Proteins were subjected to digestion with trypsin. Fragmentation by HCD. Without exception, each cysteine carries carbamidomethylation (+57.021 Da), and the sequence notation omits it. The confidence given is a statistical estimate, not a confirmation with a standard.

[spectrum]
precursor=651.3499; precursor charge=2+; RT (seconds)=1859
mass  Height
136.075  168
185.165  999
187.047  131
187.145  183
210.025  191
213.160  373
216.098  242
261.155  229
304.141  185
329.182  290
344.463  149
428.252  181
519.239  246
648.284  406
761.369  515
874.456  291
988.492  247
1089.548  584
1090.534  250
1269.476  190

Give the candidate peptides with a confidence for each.
VLTNLLEEENK
Confidence: very strong, 99%

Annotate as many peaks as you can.
261.155 y2, 519.239 y4, 648.284 y5, 761.369 y6, 874.456 y7, 988.492 y8, 1089.548 y9, 213.160 b2, 428.252 b4, 185.165 a2, 216.098 int TN, 329.182 int LTN

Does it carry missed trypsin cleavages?
No.

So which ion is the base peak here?
The signal at m/z 185.165 corresponds to a2, namely the first 2 residues (VL), charge 1+, minus CO.

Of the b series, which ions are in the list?
b2 and b4.

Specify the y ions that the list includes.
y2, y4, y5, y6, y7, y8 and y9.